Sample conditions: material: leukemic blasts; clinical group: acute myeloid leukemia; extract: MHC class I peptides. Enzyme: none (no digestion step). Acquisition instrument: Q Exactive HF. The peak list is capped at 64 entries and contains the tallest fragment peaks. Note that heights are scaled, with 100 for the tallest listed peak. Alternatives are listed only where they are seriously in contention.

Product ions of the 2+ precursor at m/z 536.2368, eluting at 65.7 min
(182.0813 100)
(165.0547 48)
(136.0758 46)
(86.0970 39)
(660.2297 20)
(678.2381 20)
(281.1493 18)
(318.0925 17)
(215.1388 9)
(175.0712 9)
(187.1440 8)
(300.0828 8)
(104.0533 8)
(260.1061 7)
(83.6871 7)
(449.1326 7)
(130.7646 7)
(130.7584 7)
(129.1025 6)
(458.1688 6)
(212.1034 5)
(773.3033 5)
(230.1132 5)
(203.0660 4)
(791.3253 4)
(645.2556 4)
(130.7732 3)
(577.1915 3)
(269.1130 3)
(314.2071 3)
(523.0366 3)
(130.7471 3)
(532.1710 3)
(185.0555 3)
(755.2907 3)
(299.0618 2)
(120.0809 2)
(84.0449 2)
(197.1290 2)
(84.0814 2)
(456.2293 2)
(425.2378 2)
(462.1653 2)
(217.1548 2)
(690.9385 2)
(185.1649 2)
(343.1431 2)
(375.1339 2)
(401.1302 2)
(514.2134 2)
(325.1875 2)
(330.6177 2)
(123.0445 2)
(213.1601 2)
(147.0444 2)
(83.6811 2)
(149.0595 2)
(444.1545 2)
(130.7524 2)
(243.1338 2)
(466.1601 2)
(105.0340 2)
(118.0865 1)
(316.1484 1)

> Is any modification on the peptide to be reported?
Nope.

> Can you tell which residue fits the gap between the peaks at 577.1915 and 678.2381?
The observed gap, 101.0466, agrees with the residue mass of threonine (T), 101.0477.

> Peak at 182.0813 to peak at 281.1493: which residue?
Gap of 99.0680 observed, consistent with residue mass 99.0684 for valine (V).

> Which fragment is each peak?
182.0813 = y1 +Y | 281.1493 = y2 +V | 203.0660 = b2 +DS | 318.0925 = b3 +D | 449.1326 = b4 +M | 577.1915 = b5 +Q | 678.2381 = b6 +T | 791.3253 = b7 +L | 185.0555 = b2-H2O | 300.0828 = b3-H2O | 660.2297 = b6-H2O | 175.0712 = a2 | 185.1649 = internal LV-CO | 187.1440 = internal TL-CO | 197.1290 = internal TL-H2O | 212.1034 = internal QT-H2O | 213.1601 = internal LV | 215.1388 = internal TL | 230.1132 = internal QT | 260.1061 = internal MQ | 314.2071 = internal TLV | 375.1339 = internal DMQ | 462.1653 = internal SDMQ | 84.0449 = immonium Q-NH3 | 86.0970 = immonium L/I | 104.0533 = immonium M | 136.0758 = immonium Y

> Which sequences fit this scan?
DSDMQTLVY (99%)

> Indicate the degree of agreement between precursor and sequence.
A theoretical m/z of 536.2368 puts the error at 0.0 ppm.

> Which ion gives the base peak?
m/z 182.0813 is labelled y1, which refers to the last residue (Y), charge 1+.

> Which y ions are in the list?
y1 and y2.

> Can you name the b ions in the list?
b2, b3, b4, b5, b6 and b7.